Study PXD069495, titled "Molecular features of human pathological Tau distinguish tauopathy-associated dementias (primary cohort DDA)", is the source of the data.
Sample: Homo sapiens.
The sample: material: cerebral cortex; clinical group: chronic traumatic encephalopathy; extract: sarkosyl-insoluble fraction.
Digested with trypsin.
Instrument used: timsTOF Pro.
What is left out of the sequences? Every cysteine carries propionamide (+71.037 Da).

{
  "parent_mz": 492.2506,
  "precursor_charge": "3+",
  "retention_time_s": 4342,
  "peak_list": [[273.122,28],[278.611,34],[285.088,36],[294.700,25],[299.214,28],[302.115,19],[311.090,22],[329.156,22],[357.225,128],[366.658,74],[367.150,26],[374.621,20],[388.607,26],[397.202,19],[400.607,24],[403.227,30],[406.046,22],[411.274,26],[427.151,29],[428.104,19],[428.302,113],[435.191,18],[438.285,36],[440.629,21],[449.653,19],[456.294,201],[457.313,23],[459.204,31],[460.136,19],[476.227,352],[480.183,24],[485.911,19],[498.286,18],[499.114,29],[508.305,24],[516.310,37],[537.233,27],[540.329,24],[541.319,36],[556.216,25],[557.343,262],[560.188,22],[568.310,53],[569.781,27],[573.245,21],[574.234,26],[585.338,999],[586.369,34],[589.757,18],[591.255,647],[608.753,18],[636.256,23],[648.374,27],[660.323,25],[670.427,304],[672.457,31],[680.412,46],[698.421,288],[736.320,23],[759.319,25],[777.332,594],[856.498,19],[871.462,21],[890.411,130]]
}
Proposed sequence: RLSVEIWDWDR
Confidence: confident, 99%
Could also be: none found
Modified residues: none; Calculated mass: 1473.7365 Da; Precursor error: -4.4 ppm; Organism: Homo sapiens; Order not fixed by the main ion series: R1-S3, W9-R11
Fragment matches: 585.338: b5, 591.255: y4, 777.332: y5, 476.227: y3, 670.427: a6, 698.421: b6, 557.343: a5, 456.294: b4, 890.411: y6, 357.225: b3, 428.302: a4, 568.310: b5-NH3, 680.412: b6-H2O, 438.285: b4-H2O, 459.204: y3-NH3, 273.122: y2-NH3, 759.319: y5-H2O, 573.245: y4-H2O, 302.115: int WD